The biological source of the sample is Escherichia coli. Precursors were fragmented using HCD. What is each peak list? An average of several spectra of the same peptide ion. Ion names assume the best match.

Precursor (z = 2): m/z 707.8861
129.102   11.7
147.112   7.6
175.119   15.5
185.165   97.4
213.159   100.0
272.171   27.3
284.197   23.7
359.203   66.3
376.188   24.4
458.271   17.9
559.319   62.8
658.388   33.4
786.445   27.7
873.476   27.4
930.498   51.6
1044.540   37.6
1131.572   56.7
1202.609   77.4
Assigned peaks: 175.119 [y_1+ +R], 272.171 [y_2+ +P], 359.203 [y_3+ +S], 458.271 [y_4+ +V], 559.319 [y_5+ +T], 658.388 [y_6+ +V], 786.445 [y_7+ +Q], 873.476 [y_8+ +S], 930.498 [y_9+ +G], 1044.540 [y_10+ +N], 1131.572 [y_11+ +S], 1202.609 [y_12+ +A], 213.159 [b_2+ +VL], 284.197 [b_3+ +A], 185.165 [a_2+]
Likeliest peptide: VLASNGSQVTVSPR [very high]
Mods: none; Elemental formula: C59H103N19O21; Calculated mass: 1413.7576 Da; Intensity explained: 94%; Protein match: Outer membrane lipoprotein SlyB (slyB, P0A905); Organism: Escherichia coli; Order not shown by the fragments: V1-L2